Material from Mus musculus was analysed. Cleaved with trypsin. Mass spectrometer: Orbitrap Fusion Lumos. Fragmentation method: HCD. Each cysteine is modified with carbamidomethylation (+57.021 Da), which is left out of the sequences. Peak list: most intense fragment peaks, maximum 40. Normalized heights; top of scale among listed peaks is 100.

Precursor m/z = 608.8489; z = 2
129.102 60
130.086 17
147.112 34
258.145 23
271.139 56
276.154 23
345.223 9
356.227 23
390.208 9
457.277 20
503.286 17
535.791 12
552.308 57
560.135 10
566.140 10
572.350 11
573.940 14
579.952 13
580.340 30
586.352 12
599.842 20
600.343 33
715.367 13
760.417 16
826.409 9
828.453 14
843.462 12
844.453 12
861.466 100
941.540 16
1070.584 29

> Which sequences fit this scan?
1. LK[+114.0429]TKENLEK | very strong, 99%

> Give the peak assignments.
y1 = 147.112, y2 = 276.154, y4 = 503.286, y6 = 760.417, y7 = 861.466, y8^2 = 552.308, b2 = 356.227, b3 = 457.277, b6 = 828.453, b7 = 941.540, b8 = 1070.584, b8^2 = 535.791, y1-H2O = 129.102, y1-NH3 = 130.086, y2-H2O = 258.145, y7-H2O = 843.462, y7-NH3 = 844.453, parent-H2O^2 = 599.842, parent-NH3^2 = 600.343